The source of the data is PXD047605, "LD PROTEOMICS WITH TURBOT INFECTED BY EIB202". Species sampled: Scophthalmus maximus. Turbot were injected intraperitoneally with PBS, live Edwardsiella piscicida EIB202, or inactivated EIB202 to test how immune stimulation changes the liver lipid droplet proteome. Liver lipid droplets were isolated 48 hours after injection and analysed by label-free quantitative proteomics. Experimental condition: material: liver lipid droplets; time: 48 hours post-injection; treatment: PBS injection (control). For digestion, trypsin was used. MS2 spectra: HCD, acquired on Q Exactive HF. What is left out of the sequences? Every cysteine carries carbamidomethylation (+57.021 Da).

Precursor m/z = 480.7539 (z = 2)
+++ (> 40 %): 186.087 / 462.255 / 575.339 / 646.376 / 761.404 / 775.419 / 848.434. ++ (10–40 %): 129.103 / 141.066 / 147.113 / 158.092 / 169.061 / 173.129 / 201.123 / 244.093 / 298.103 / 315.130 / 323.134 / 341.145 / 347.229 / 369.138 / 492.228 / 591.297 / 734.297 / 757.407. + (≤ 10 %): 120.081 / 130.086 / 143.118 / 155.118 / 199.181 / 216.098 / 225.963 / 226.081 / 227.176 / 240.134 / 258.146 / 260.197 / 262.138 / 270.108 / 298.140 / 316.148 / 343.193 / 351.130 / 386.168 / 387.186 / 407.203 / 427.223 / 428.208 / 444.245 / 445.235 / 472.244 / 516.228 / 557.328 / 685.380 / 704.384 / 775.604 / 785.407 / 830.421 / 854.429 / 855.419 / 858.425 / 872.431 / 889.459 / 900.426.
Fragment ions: 147.11 = y_1 | 260.20 = y_2 | 347.23 = y_3 | 462.26 = y_4 | 575.34 = y_5 | 646.38 = y_6 | 775.42 = y_7 | 889.46 = y_8 | 445.24 = y_8 2+ | 186.09 = b_2 | 315.13 = b_3 | 386.17 = b_4 | 129.10 = y_1-H2O | 130.09 = y_1-NH3 | 444.25 = y_4-H2O | 557.33 = y_5-H2O | 757.41 = y_7-H2O | 872.43 = y_8-NH3 | 169.06 = b_2-NH3 | 298.10 = b_3-NH3 | 369.14 = b_4-NH3 | 158.09 = a_2 | 472.24 = prec-NH3 2+ | 216.10 = int(NE-CO) | 226.08 = int(NE-H2O) | 244.09 = int(NE) | 298.14 = int(LDS-H2O) | 316.15 = int(LDS) | 387.19 = int(ALDS)
Peptide matches:
  ANEALDSLK, probability 99%
Modified residues: none
Elemental formula: C40H69N11O16
Precursor error: +0.9 ppm
Matched intensity: 63%
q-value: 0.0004
Neutral mass: 959.493 Da
Order taken from the database: none
Looks chimeric with: LSGLVTEDK (2+), giving 201.12 = b_2 | 258.15 = b_3 | 262.14 = y_2 | 492.23 = y_4 | 591.30 = y_5 | 704.38 = y_6 | 761.40 = y_7 | 848.43 = y_8